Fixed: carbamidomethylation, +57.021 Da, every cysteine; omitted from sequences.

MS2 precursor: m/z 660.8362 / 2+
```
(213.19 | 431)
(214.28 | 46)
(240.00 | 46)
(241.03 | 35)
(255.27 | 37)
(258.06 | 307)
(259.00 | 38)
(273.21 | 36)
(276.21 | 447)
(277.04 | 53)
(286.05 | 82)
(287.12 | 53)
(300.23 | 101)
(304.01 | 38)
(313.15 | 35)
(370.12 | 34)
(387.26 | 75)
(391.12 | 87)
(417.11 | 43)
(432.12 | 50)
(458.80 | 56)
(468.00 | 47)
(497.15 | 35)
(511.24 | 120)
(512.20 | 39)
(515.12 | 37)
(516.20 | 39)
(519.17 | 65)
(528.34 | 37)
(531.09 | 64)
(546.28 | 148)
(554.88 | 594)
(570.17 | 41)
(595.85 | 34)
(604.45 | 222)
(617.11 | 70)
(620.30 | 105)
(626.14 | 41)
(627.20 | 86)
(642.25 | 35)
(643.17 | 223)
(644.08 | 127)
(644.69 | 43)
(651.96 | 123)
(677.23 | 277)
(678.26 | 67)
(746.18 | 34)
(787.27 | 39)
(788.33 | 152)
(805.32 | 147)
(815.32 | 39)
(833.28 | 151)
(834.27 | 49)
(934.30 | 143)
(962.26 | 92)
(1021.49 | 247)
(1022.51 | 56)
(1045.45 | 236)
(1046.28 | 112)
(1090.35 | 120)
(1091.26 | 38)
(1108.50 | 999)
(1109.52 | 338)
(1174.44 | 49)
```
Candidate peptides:
1. LVSSEQGTKDEK	99%
Theoretical neutral mass: 1319.6569 Da
Taxon: Bacillus subtilis
Neutral mass: 1319.658 Da
Order not fixed by the main ion series: none
Interpreted peaks:
b2+	213.19
y2-H2O+	258.06
y2+	276.21
b3+	300.23
b4+	387.26
y3+	391.12
y9++	511.24
b5+	516.20
y4+	519.17
y10++	554.88
y11++	604.45
y5+	620.30
b6-H2O+	626.14
b6-NH3+	627.20
p-H2O++	651.96
y6+	677.23
y6+ isotope	678.26
y7-H2O+	787.27
y7-NH3+	788.33
y7+	805.32
y8+	934.30
y9+	1021.49
y9+ isotope	1022.51
b10+	1045.45
b10+ isotope	1046.28
y10-H2O+	1090.35
y10-H2O+ isotope	1091.26
y10+	1108.50
y10+ isotope	1109.52
b11+	1174.44

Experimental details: Organism(s): Bacillus subtilis subsp. subtilis NCIB 3610 = ATCC 6051 = DSM 10. Experimental condition: strain: NCIB 3610; material: pellicle biofilm cells; time: 28 h. Enzyme: trypsin. Fragmentation = HCD. Fragment tolerance: 0.5 m/z.